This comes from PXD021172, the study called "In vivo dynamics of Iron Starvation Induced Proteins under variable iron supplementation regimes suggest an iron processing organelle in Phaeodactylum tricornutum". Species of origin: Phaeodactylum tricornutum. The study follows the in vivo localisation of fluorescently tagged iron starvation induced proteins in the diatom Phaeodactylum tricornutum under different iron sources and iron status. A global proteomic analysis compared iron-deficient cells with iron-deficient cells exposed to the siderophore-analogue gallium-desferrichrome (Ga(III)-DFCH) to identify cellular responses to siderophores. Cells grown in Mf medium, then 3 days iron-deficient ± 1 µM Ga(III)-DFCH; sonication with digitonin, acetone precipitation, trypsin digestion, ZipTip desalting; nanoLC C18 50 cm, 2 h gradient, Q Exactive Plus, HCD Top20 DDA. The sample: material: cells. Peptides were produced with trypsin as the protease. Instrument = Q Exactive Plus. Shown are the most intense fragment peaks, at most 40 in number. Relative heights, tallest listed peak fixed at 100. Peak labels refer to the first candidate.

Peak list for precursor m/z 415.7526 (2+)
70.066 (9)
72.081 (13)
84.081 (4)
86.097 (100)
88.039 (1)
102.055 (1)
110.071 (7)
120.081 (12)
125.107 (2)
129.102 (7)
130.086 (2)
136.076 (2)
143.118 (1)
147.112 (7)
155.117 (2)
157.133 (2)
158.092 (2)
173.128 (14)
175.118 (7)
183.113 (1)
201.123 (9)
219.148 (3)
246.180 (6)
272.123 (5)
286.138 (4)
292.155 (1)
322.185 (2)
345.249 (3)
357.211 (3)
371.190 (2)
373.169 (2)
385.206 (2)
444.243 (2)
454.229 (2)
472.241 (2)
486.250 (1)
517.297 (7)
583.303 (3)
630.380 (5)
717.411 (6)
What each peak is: [(147.112, "y1 +K"), (246.180, "y2 +V"), (345.249, "y3 +V"), (517.297, "y5 +GD"), (630.380, "y6 +I"), (717.411, "y7 +S"), (201.123, "b2 +LS"), (486.250, "b5 +IGD"), (129.102, "y1-H2O"), (130.086, "y1-NH3"), (183.113, "b2-H2O"), (173.128, "a2"), (272.123, "internal-GDV"), (286.138, "internal-IGD"), (371.190, "internal-GDVV"), (373.169, "internal-SIGD"), (385.206, "internal-IGDV"), (72.081, "immonium V"), (84.081, "immonium K-NH3"), (86.097, "immonium L/I"), (88.039, "immonium D")]
Call: LSIGDVVK
Certainty: 0.99
Also possible: none
Mods: none | Theoretical neutral mass: 829.4909 Da | Mass error: -0.3 ppm | Intensity explained: 76% | Bonds covered: 6 of 7 | From protein: Ribosomal protein L2 (rpl2, A0A6G7IUZ5) | Residues: 107-114 | Organism: Phaeodactylum tricornutum | Neutral mass: 829.491 Da | Residues whose order the peaks leave open: G4-D5